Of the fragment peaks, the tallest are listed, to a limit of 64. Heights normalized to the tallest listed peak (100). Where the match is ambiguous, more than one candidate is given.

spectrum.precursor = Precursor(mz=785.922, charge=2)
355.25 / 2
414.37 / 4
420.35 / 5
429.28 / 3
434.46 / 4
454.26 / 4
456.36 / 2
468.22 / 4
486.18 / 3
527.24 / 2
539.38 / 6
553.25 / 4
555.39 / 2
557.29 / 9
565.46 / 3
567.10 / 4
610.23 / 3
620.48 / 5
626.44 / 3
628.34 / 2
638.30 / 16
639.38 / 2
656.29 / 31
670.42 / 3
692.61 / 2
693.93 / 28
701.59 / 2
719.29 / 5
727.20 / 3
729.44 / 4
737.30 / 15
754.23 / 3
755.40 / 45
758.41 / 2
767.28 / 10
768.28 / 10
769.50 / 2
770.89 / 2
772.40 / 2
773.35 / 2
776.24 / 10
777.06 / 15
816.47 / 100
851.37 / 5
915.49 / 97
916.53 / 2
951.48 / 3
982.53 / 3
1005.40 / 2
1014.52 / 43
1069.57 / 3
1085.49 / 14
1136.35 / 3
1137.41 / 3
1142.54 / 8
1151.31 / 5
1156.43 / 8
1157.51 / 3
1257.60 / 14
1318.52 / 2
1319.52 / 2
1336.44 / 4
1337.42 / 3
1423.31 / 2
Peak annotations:
- 420.35: y4
- 429.28: b4
- 468.22: b5-H2O
- 486.18: b5
- 557.29: b6
- 628.34: a7
- 638.30: b7-H2O
- 656.29: b7
- 693.93: y14++
- 719.29: y7
- 729.44: y15++
- 737.30: b8-H2O
- 755.40: b8
- 777.06: precursor-H2O++
- 816.47: y8
- 915.49: y9
- 916.53: y9 13C
- 951.48: b10
- 1014.52: y10
- 1085.49: y11
- 1142.54: y12
- 1257.60: y13
Proposed peptides:
* IAEN[Deamidated]GAVVPVTVDASK, 0.99
Modifications: deamidation on N4; Precursor neutral mass: 1569.829 Da

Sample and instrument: The study covers Bathymodiolus thermophilus and Bathymodiolus azoricus. Digestion of the proteins employed trypsin. Low-resolution MS/MS; allow 0.5 m/z on fragment masses.